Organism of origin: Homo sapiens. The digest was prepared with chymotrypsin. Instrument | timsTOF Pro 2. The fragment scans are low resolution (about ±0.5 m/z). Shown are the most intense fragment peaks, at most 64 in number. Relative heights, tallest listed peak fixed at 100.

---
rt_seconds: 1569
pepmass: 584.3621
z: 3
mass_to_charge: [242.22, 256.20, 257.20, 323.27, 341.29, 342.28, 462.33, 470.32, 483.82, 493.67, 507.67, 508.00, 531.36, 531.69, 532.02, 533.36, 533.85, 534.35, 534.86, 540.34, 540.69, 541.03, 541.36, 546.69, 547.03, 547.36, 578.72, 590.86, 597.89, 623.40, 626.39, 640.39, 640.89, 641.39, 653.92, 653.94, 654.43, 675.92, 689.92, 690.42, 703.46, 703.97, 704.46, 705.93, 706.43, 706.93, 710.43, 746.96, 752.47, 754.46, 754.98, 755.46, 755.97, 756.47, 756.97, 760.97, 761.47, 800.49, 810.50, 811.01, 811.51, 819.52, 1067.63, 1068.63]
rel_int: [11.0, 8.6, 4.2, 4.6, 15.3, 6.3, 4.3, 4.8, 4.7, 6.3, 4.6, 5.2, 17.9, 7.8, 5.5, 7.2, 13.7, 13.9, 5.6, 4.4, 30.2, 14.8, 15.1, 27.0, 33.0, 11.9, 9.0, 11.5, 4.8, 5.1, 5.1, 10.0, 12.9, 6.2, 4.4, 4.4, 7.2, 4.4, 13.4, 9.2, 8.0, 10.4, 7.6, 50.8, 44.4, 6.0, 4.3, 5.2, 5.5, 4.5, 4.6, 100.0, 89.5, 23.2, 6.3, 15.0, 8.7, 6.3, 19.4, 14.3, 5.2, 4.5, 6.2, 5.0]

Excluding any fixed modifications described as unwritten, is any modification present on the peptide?
No, nothing to report.

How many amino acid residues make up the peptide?
Its length is 17 residues.

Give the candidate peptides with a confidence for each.
LKVGSAKPGLQKVVDVL
Estimated confidence: confident
Could also be: none found

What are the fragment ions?
b2 = 242.22, b3-H2O = 323.27, b3 = 341.29, b11-H2O^2 = 531.36, y10^2 = 534.35, b11^2 = 540.34, y16^3 = 547.03, prec-H2O^3 = 578.72, b13^2 = 653.92, b14^2 = 703.46, y14^2 = 705.93, y15^2 = 755.46, b15^2 = 760.97, y7 = 800.49, b16^2 or y16-H2O^2 = 810.50, y16^2 = 819.52, y10 = 1067.63, y10 13C = 1068.63